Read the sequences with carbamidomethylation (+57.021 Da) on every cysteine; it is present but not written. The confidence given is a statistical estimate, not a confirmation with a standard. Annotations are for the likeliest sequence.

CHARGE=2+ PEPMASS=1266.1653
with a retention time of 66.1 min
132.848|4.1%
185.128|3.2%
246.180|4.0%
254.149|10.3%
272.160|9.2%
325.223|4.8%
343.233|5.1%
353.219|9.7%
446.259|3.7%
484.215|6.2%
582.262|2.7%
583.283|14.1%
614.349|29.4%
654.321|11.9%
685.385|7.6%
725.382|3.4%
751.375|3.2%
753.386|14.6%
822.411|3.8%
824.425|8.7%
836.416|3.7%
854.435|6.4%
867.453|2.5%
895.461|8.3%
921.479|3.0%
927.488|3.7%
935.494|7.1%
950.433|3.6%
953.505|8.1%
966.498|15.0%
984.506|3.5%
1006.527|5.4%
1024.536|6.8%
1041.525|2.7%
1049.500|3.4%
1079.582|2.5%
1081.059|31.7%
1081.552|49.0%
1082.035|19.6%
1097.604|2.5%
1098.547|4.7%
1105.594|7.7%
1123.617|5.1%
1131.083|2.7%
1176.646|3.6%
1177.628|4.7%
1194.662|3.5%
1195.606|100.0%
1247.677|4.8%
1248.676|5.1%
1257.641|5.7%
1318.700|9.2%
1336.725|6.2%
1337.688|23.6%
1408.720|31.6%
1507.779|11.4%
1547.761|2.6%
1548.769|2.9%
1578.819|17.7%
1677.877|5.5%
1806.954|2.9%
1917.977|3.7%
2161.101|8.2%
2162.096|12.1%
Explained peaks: 246.180 y2 +VK, 446.259 y4 +AE, 614.349 y6 +PA, 685.385 y7 +A, 927.488 y11, 984.506 y12 +G, 1041.525 y13 +G, 1098.547 y14 +G, 1195.606 y15 +P, 1337.688 y17 +AA, 1408.720 y18 +A, 1507.779 y19 +V, 1578.819 y20 +A, 1677.877 y21 +V, 2161.101 y28, 1081.059 y28++, 185.128 b2 +LA, 272.160 b3 +S, 854.435 b11, 953.505 b12 +V, 1024.536 b13 +A, 1123.617 b14 +V, 1194.662 b15 +A, 1336.725 b17 +AA, 1917.977 b26, 966.498 y12-H2O, 254.149 b3-H2O, 353.219 b4-H2O, 836.416 b11-H2O, 935.494 b12-H2O, 1006.527 b13-H2O, 1105.594 b14-H2O, 1176.646 b15-H2O, 1247.677 b16-H2O, 1318.700 b17-H2O, 1257.641 parent-NH3++, 1081.552 y28++ isotope, 1248.676 b16-H2O isotope, 2162.096 y28 isotope
Best match: LASVPSGGGGAVAVAAAPGGGGGGAAPAAEVK
Estimated probability: 99%
Modifications: none
Molecular formula: C108H179N33O37
Explained intensity: 77%
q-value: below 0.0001
Neutral mass: 2530.316 Da

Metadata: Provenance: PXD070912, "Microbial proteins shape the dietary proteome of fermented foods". The sample: material: tempeh; extract: SDS lysate, S-Trap tryptic peptides. Digestion: trypsin. Instrument: Orbitrap Exploris 480 (fragmentation by HCD).